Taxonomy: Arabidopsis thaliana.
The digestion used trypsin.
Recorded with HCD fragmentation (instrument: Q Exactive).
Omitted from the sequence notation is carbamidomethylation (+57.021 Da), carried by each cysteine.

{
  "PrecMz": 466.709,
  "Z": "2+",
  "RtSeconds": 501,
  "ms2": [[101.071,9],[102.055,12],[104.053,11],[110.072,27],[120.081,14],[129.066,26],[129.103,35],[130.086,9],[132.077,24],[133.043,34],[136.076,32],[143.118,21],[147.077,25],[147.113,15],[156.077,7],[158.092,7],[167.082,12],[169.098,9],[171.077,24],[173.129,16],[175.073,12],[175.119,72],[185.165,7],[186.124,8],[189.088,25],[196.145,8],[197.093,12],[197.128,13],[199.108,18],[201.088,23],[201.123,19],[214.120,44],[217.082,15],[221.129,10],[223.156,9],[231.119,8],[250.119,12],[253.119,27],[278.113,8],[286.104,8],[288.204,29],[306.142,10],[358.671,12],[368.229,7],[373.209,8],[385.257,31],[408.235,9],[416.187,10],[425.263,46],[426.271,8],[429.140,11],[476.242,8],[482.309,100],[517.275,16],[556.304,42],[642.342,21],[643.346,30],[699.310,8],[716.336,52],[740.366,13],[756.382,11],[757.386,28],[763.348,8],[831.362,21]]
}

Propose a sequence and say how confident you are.
TDCMHIR
How sure: 99%

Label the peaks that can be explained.
104.05 = imm. M; 110.07 = imm. H; 133.04 = imm. C(cam); 158.09 = y1-17; 175.12 = y1; 189.09 = a2; 217.08 = b2; 288.20 = y2; 358.67 = y5(2+); 408.24 = y3-17; 416.19 = y6(2+); 425.26 = y3; 429.14 = internal CMH; 556.30 = y4; 699.31 = y5-17; 716.34 = y5; 831.36 = y6